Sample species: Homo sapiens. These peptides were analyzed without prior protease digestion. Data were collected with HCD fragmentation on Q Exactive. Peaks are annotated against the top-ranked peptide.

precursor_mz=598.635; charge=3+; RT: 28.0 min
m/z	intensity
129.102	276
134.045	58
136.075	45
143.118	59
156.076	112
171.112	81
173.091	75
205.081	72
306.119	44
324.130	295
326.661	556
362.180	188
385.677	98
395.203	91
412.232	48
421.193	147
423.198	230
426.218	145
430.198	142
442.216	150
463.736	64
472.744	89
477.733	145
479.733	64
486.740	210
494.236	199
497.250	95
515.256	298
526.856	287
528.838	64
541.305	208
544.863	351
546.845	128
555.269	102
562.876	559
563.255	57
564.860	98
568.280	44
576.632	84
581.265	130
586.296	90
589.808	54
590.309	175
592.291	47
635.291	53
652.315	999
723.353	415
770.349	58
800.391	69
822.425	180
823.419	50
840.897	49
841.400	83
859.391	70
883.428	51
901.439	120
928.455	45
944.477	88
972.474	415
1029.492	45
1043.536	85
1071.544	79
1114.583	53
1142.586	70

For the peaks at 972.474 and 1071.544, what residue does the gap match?
With a residue mass of 99.068, valine (V) matches the gap of 99.070.

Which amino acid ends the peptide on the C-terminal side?
H (histidine).

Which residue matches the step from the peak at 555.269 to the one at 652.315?
Gap: 97.046 | Match: proline (P) | Residue mass: 97.053

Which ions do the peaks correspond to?
y1 (156.076), y3 (426.218), y4 (555.269), y5 (652.315), y5++ (326.661), y6 (723.353), y6++ (362.180), y7 (822.425), y16++ (840.897), b8 (800.391), b9 (901.439), b10 (972.474), b10++ (486.740), b11 (1071.544), b12 (1142.586), y5-NH3 (635.291), b9-H2O (883.428), b9-H2O++ (442.216), b10-H2O++ (477.733), a10 (944.477), a12 (1114.583), internal AV-CO (143.118), internal AV (171.112), internal TA (173.091), internal PENR (497.250), y16++ 13C (841.400)

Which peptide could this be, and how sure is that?
LPSRDSSGTAVAPENRH (99%)

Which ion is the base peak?
The peak at m/z 652.315 is assigned to y5, which represents the last 5 residues (PENRH), charge 1+.

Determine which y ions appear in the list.
y1, y3, y4, y5, y6, y7 and y16.

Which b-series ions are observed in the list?
b8, b9, b10, b11 and b12.